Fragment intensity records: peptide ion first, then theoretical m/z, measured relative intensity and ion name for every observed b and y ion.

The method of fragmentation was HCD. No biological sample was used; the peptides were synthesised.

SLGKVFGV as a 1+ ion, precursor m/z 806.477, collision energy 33
175.108 10 y(2)
201.123 170 b(2)
258.145 40 b(3)
322.176 40 y(3)
386.240 310 b(4)
421.245 10 y(4)
485.308 999 b(5)
549.340 60 y(5)
606.361 90 y(6)
632.377 250 b(6)
689.398 60 b(7)

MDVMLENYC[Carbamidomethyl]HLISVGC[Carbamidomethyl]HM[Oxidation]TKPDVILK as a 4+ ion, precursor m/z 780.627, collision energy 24
147.113 77 y(1)
247.075 999 b(2)
260.197 77 y(2)
346.143 922 b(3)
472.349 77 y(4)
477.184 192 b(4)
590.268 115 b(5)
655.353 38 y(17)+++
707.863 115 y(12)++
757.397 77 y(13)++
763.051 154 y(19)+++
800.913 269 y(14)++
801.066 269 y(20)+++
844.080 692 y(21)+++
857.455 154 y(15)++
881.775 884 y(22)+++
925.455 884 y(23)+++
958.478 346 y(24)+++
982.526 38 y(17)++
996.820 230 y(25)+++

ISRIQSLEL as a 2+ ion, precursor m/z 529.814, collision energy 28
132.102 350 y(1)
201.123 120 b(2)
261.145 170 y(2)
299.687 20 b(5)++
343.203 130 b(6)++
357.224 60 b(3)
374.229 20 y(3)
399.745 110 b(7)++
461.261 20 y(4)
464.267 210 b(8)++
470.309 50 b(4)
598.367 360 b(5)
685.399 490 b(6)
798.483 999 b(7)
858.504 40 y(7)
927.526 819 b(8)
945.536 110 y(8)

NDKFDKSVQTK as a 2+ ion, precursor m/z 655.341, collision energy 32
147.113 290 y(1)
230.077 160 b(2)
248.160 589 y(2)
376.219 170 y(3)
403.224 30 y(7)++
475.287 120 y(4)
476.759 60 y(8)++
505.241 270 b(4)
540.806 729 y(9)++
562.320 370 y(5)
582.288 80 b(10)++
598.320 290 y(10)++
620.267 260 b(5)
690.414 370 y(6)
748.362 70 b(6)
805.441 559 y(7)
934.463 240 b(8)
952.510 999 y(8)
1062.521 170 b(9)
1080.605 140 y(9)
1163.569 60 b(10)

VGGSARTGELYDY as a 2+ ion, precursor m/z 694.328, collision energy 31
157.097 210 b(2)
182.081 679 y(1)
214.119 70 b(3)
297.108 999 y(2)
301.151 30 b(4)
372.188 20 b(5)
408.204 120 b(9)++
460.171 100 y(3)
464.746 90 b(10)++
528.289 130 b(6)
546.278 20 b(11)++
573.255 10 y(4)
603.791 80 b(12)++
629.337 50 b(7)
686.358 60 b(8)
815.401 869 b(9)
928.485 919 b(10)
1016.468 40 y(8)
1087.505 40 y(9)
1091.548 539 b(11)
1174.537 30 y(10)
1206.575 370 b(12)
1231.559 70 y(11)
1288.580 180 y(12)

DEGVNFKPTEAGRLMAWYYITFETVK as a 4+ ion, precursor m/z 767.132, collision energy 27
147.113 110 y(1)
245.077 180 b(2)
246.181 90 y(2)
302.098 200 b(3)
347.229 60 y(3)
362.697 30 y(6)++
401.167 90 b(4)
419.239 80 y(7)++
476.271 90 y(4)
500.771 70 y(8)++
515.210 30 b(5)
582.303 40 y(9)++
623.340 390 y(5)
634.977 50 b(17)+++
662.278 60 b(6)
701.341 30 b(13)++
710.861 30 y(11)++
724.388 999 y(6)
759.385 30 y(19)+++
776.381 30 y(12)++
790.373 20 b(7)
815.063 80 b(21)+++
823.404 60 b(15)++
837.472 989 y(7)
858.922 310 b(16)++
887.426 30 b(8)
889.121 170 y(22)+++
922.144 50 y(23)+++
939.485 30 y(15)++
941.151 290 y(24)+++
951.962 769 b(17)++
975.003 40 y(16)++
1000.535 430 y(8)
1033.494 659 b(18)++
1039.524 30 y(17)++
1115.025 350 b(19)++
1138.575 90 y(19)++
1163.598 60 y(9)
1171.567 30 b(20)++